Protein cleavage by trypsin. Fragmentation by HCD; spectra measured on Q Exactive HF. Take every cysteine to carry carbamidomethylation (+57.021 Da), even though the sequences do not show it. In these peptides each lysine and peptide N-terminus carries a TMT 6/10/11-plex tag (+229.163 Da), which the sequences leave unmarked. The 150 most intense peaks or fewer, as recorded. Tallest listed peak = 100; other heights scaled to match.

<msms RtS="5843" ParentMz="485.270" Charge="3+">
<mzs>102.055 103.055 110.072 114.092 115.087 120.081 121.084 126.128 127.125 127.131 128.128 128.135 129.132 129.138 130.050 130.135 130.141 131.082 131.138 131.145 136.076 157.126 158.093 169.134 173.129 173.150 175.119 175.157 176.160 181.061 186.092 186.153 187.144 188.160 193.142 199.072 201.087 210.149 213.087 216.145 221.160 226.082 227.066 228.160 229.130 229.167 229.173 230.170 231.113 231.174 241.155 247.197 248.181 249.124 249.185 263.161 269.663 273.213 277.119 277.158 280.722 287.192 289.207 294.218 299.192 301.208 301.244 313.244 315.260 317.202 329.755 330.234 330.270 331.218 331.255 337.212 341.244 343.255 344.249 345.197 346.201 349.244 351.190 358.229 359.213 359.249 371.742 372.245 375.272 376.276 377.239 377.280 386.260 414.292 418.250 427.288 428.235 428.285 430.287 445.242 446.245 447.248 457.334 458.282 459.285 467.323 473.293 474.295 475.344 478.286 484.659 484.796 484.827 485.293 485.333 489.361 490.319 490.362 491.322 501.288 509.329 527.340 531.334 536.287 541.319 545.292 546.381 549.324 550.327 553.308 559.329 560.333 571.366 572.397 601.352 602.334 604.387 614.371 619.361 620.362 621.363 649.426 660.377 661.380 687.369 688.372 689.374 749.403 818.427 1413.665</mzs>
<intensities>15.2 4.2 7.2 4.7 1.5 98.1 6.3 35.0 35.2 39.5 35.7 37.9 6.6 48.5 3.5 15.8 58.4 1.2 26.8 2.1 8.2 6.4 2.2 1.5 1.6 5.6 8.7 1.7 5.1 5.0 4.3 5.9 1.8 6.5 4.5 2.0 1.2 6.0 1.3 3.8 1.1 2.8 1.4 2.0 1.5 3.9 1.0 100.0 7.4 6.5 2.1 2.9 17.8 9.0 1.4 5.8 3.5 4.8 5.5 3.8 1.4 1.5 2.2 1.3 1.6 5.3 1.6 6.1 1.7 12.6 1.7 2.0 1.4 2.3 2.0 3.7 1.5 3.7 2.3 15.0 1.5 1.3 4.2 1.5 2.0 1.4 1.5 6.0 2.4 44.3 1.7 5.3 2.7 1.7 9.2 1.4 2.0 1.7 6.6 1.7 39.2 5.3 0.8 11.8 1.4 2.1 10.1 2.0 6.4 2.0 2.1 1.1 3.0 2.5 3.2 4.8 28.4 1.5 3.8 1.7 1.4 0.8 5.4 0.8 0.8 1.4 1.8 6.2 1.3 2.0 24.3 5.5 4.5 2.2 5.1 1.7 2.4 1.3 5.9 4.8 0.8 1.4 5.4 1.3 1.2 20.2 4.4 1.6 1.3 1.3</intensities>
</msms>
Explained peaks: 376.276 y1, 490.319 y2, 619.361 y3, 317.202 b1, 446.245 b2, 559.329 b3, 688.372 b4, 359.249 y1-17, 473.293 y2-17, 601.352 y3-18, 602.334 y3-17, 749.403 y4-17, 428.235 b2-18, 541.319 b3-18, 289.207 a1, 418.250 a2, 531.334 a3, 660.377 a4, 249.124 EF-28 internal, 277.119 EF internal, 102.055 imm. E, 120.081 imm. F, 230.170 whole tag, 126.128 reporter ion, 127.125 reporter ion, 127.131 reporter ion, 128.128 reporter ion, 128.135 reporter ion, 129.132 reporter ion, 129.138 reporter ion, 130.135 reporter ion, 130.141 reporter ion, 131.138 reporter ion, 131.145 reporter ion, 121.084 imm. F 13C, 231.174 whole tag 13C, 377.280 y1 13C, 447.248 b2 13C, 474.295 y2-17 13C, 491.322 y2 13C, 560.333 b3 13C, 620.362 y3 13C, 621.363 y3 13C2, 661.380 a4 13C, 689.374 b4 13C
Proposed sequence: SELEFENK (firm)
Molecular formula: C59[13C]8H106N12[15N]2O21 | Calculated monoisotopic mass: 1452.7866 Da | Explained intensity: 71% | Bond coverage: 7 of 7 | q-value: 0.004 | Measured neutral mass: 1452.788 Da | Order taken from the database: none